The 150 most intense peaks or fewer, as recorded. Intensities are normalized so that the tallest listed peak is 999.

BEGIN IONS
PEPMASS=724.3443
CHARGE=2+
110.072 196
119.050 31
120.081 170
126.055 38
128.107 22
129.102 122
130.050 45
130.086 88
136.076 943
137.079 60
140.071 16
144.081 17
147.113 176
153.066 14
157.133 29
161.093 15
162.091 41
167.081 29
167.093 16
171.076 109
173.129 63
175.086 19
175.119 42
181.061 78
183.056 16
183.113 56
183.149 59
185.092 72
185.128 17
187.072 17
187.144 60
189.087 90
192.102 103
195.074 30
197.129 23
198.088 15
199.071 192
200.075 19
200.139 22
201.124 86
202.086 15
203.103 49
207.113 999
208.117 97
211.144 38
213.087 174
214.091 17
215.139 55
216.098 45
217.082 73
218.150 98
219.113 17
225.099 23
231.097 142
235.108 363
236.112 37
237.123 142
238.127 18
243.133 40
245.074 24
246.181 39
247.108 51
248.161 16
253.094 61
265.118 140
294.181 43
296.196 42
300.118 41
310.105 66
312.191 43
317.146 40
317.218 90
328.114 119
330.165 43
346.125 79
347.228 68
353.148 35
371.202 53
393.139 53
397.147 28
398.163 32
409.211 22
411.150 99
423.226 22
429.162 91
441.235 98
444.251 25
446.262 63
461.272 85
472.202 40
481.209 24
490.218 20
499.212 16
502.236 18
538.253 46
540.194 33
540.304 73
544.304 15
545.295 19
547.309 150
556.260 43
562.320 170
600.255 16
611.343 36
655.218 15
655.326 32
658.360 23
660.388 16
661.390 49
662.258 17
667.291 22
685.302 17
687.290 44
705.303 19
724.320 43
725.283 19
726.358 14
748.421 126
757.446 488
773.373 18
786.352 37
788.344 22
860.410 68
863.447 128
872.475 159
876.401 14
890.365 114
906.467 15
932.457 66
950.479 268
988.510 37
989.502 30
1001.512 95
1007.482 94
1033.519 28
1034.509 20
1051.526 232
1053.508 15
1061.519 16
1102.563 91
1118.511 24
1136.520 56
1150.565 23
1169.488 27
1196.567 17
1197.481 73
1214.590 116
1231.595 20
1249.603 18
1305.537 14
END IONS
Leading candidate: ESETEDPITEVAK
How sure: confident
Modifications: none
Formula: C60H98N14O27
Mass error: +1.0 ppm
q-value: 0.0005
Precursor neutral mass: 1446.674 Da
Order not shown by the fragments: E1-S2
Annotation:
y1 +K	147.113
y2 +A	218.150
y3 +V	317.218
y4 +E	446.262
y5 +T	547.309
y6 +I	660.388
y7 +P	757.446
y8 +D	872.475
y9 +E	1001.512
y10 +T	1102.563
y11 +E	1231.595
b2 +ES	217.082
b3 +E	346.125
y1-H2O	129.102
y1-NH3	130.086
y2-H2O	200.139
y2-NH3	201.124
y11-NH3	1214.590
b2-H2O	199.071
b3-H2O	328.114
b4-H2O	429.162
a2	189.087
int. PIT-H2O	294.181
int. PIT	312.191
int. TEV	330.165
int. PITE	441.235
int. PITEV	540.304
int. PITEVA	611.343
b2-H2O+i	200.075

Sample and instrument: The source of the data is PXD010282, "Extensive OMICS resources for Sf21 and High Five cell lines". Species in the dataset: Spodoptera frugiperda and Trichoplusia ni. Peptides were produced with trypsin as the protease. Where isotope peaks gave a fragment's charge, it was converted to its singly charged m/z.